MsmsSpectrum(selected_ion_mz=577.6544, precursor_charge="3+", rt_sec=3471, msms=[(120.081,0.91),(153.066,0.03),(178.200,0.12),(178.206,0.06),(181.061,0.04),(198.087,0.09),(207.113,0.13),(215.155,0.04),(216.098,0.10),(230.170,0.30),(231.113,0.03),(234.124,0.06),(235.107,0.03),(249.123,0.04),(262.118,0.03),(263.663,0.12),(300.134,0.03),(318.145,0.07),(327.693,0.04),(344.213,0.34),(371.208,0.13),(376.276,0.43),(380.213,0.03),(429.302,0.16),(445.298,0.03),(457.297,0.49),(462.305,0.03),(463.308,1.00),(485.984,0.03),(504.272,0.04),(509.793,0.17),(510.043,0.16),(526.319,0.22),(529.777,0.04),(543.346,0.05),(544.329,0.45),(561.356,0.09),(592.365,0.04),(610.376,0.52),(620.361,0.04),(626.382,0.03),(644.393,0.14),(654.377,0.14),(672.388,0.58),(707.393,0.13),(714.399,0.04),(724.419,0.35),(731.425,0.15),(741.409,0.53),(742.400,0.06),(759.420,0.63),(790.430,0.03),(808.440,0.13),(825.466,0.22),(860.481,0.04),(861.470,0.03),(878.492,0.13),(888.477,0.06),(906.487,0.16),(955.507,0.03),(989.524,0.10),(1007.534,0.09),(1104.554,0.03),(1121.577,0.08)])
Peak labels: 376.276 (y1 +K[TMT6plex]), 463.308 (y2 +S), 610.376 (y3 +F), 724.419 (y4 +N), 825.466 (y5 +T), 344.213 (b1 +[TMT6plex]-N), 457.297 (b2 +I), 544.329 (b3 +S), 672.388 (b4 +Q), 759.420 (b5 +S), 906.487 (b6 +F), 1007.534 (b7 +T), 1121.577 (b8 +N), 445.298 (y2-18), 592.365 (y3-18), 707.393 (y4-17), 808.440 (y5-17), 955.507 (y6-17), 526.319 (b3-18), 654.377 (b4-18), 741.409 (b5-18), 742.400 (b5-17), 888.477 (b6-18), 989.524 (b7-18), 1104.554 (b8-17), 429.302 (a2), 644.393 (a4), 731.425 (a5), 878.492 (a6), 198.087 (SQ-18 internal), 207.113 (SF-28 internal), 216.098 (SQ internal), 231.113 (FT-18 internal), 234.124 (NF-28 internal), 235.107 (SF internal), 249.123 (FT internal), 262.118 (NF internal), 120.081 (imm(F)), 230.170 (whole tag)
Plausible peptides:
1. [TMT6plex]-NISQSFTNFSK[TMT6plex], 99%
Mods: a TMT 6/10/11-plex tag on the N-terminus and a TMT 6/10/11-plex tag on K11
Formula: C72[13C]8H125N17[15N]2O23
Error: +0.5 ppm
Share of listed intensity explained: 86%
Bond coverage: 10 of 10
Source protein: Cytochrome P450 2C29 (Cyp2c29, Q64458)
Order taken from the database: none

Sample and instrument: In terms of species, the sample is from Mus musculus. Experimental condition: run type: fraction series; material: liver; genotype: Hlcs floxed; time: 24 h fasted; tmt mix: eGFP-injected control and iCre-injected Hlcs liver knockout; fraction: 11. Protease: trypsin. The mass spectrometer used was Orbitrap Fusion Lumos, with HCD as the fragmentation method.